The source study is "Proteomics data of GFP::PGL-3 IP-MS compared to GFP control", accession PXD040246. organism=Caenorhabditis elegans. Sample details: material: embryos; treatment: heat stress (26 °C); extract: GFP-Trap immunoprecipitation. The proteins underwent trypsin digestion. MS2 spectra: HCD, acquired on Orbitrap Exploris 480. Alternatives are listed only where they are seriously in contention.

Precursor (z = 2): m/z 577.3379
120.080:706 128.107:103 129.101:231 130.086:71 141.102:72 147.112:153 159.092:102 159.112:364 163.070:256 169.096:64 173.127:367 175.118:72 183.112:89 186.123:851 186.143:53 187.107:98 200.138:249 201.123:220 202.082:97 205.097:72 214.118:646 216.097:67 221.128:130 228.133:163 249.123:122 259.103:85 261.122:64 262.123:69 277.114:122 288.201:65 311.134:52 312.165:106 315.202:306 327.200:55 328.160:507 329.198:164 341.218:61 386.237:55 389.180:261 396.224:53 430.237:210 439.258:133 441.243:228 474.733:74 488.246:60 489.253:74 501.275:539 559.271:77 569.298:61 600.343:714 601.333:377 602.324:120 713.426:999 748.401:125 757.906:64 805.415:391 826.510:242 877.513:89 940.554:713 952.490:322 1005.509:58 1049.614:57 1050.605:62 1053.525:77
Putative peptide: NVNILVATPGR
Conf.: 99%
Modified residues: none; Molecular formula: C50H88N16O15; Error: -0.2 ppm; Intensity explained: 48%; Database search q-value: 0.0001; Observed mass: 1152.661 Da; Order taken from the database: N1-V2, T8-G10
Peak labels: y1 at 175.118, y4 at 430.237, y5 at 501.275, y6 at 600.343, y7 at 713.426, y8 at 826.510, y9 at 940.554, b2 at 214.118, b3 at 328.160, b4 at 441.243, y3-NH3 at 312.165, b3-NH3 at 311.134, a2 at 186.123, int(NI-CO) at 200.138, int(NI) at 228.133, int(VNI) at 327.200, int(NIL) at 341.218